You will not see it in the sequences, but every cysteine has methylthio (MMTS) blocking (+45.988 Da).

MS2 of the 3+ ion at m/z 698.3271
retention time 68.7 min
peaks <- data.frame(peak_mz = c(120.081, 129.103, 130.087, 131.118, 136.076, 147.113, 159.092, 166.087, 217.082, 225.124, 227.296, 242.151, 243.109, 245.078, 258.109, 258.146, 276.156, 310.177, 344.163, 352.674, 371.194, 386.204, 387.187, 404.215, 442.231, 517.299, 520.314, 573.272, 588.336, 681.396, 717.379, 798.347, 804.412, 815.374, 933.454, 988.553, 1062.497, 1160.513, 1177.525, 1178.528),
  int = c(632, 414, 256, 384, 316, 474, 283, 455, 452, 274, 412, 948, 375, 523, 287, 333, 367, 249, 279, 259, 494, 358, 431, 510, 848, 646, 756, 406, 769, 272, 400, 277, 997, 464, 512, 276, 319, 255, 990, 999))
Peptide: NGPGAQSYDWSSSHVPLYK
Confidence: 60%
Neutral mass: 2091.959 Da
Assigned peaks: 129.103 = y1-H2O, 130.087 = y1-NH3, 136.076 = imm(Y), 147.113 = y1, 159.092 = imm(W), 310.177 = y2, 520.314 = y4

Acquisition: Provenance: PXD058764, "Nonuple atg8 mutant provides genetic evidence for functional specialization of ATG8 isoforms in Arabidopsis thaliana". Material from Arabidopsis thaliana was analysed. The sample: strain: Col-0; material: seedlings, 7-day-old; extract: streptavidin pull-down of biotinylated proteins, on-bead trypsin digest. The proteins were cleaved with trypsin. Data were collected with HCD fragmentation on Orbitrap Exploris 480.